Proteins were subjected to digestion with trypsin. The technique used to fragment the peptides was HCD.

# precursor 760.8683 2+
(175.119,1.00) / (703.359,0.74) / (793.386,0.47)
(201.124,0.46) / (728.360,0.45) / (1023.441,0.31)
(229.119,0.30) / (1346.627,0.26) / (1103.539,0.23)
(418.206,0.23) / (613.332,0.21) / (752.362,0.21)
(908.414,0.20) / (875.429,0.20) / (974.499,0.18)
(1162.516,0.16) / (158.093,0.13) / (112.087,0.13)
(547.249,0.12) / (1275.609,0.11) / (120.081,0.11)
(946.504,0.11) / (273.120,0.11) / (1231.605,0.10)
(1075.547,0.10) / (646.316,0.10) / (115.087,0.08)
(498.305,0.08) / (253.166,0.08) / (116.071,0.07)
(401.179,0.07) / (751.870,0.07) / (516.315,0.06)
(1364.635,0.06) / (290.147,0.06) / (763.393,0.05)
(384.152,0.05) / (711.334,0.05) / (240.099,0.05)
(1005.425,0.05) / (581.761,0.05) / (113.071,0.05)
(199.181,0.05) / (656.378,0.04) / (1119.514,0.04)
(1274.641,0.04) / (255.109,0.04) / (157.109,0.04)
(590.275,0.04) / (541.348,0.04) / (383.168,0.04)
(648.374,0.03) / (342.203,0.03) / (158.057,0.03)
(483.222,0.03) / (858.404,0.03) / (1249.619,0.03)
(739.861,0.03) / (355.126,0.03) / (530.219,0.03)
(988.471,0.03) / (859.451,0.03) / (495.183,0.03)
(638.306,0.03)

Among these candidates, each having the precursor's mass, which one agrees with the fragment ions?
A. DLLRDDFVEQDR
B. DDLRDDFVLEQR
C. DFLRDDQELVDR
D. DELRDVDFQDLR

A (DLLRDDFVEQDR). The counts of b and y ions that match are 20 for A, 3 for B, 5 for C and 5 for D.

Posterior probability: 99%
Identified fragments: 112.09 [imm R-NH3], 120.08 [imm F], 157.11 [y1-H2O], 158.09 [y1-NH3], 175.12 [y1], 201.12 [a2], 229.12 [b2], 273.12 [y2-NH3], 290.15 [y2], 342.20 [b3], 401.18 [y3-NH3], 418.21 [y3], 498.31 [b4], 530.22 [y4-NH3], 547.25 [y4], 581.76 [y9-NH3++], 590.28 [y9++], 613.33 [b5], 638.31 [y10-NH3++], 646.32 [y5], 703.36 [y11++], 711.33 [b6-NH3], 728.36 [b6], 751.87 [parent-H2O++], 752.36 [parent-NH3++], 793.39 [y6], 858.40 [b7-NH3], 875.43 [b7], 908.41 [y7], 946.50 [a8], 974.50 [b8], 1005.43 [y8-H2O], 1023.44 [y8], 1075.55 [a9], 1103.54 [b9], 1162.52 [y9-NH3], 1231.61 [b10], 1275.61 [y10-NH3], 1346.63 [b11]